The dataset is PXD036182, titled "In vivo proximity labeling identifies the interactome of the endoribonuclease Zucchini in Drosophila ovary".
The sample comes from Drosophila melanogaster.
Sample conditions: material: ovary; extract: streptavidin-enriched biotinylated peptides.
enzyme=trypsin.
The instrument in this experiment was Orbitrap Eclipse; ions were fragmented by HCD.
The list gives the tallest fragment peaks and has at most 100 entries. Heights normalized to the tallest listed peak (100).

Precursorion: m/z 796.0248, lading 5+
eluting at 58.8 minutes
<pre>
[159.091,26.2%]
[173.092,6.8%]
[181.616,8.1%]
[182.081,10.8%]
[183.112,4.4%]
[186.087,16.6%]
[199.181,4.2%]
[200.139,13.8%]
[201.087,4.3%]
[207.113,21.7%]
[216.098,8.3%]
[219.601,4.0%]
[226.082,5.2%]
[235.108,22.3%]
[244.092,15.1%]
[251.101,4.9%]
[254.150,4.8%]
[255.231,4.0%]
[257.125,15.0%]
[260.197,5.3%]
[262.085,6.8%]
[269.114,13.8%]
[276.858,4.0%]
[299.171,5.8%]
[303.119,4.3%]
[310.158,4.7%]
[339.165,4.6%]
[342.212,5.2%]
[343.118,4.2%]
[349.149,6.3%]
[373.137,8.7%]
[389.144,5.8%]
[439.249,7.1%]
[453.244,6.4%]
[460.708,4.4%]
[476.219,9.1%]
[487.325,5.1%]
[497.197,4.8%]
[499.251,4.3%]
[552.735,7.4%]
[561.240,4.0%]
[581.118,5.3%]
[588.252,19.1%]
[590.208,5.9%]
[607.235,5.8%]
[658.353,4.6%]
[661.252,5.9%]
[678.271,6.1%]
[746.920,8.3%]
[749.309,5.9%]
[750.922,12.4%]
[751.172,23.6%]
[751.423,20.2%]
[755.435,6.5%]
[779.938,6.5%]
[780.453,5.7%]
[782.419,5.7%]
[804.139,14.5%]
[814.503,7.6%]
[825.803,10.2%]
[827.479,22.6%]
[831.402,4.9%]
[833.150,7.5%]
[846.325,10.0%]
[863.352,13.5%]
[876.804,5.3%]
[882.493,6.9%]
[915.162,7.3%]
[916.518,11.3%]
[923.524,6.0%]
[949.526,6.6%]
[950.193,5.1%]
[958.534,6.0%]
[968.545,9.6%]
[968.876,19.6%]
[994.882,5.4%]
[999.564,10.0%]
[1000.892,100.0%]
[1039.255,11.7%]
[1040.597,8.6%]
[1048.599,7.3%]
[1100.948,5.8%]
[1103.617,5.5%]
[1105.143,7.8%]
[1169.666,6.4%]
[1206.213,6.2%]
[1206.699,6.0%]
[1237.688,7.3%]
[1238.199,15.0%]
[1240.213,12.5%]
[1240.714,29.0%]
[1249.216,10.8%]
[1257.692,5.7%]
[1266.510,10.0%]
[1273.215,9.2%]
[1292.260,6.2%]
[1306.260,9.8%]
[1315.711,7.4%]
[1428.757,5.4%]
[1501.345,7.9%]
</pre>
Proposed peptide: YANEEAANLPGTTVAHQLVVAIRQKC(cam)TPEEVVNILK
Assignment confidence: 90%
Molecular formula: C174H287N49O55S | Precursor error: -0.3 ppm | Backbone bonds with an ion: 17 of 35 | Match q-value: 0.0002 | Protein's organism: Drosophila melanogaster | Neutral mass: 3975.088 Da | Residues whose order the peaks leave open: Y1-A2, G11-V14, H16-Q17, A21-T27, P28-E29, E30-V32, N33-I34, L35-K36
What each peak is: 260.20 is y2 +LK; 487.33 is y4 +NI; 814.50 is y7 +EVV; 1040.60 is y9 +PE; 949.53 is y16^2; 1048.60 is y18^2 +VV; 1105.14 is y19^2 +L; 1237.69 is y21^2 +HQ; 1273.22 is y22^2 +A; 968.55 is y26^3; 1000.89 is y27^3 +P; 235.11 is b2 +YA; 349.15 is b3 +N; 607.24 is b5 +EE; 678.27 is b6 +A; 749.31 is b7 +A; 863.35 is b8 +N; 590.21 is b5-NH3; 661.25 is b6-NH3; 846.33 is b8-NH3; 207.11 is a2; 257.13 is AAN internal; 299.17 is ANL internal; 373.14 is NEE internal; 968.88 is y26^3 M+1; 1238.20 is y21^2 M+1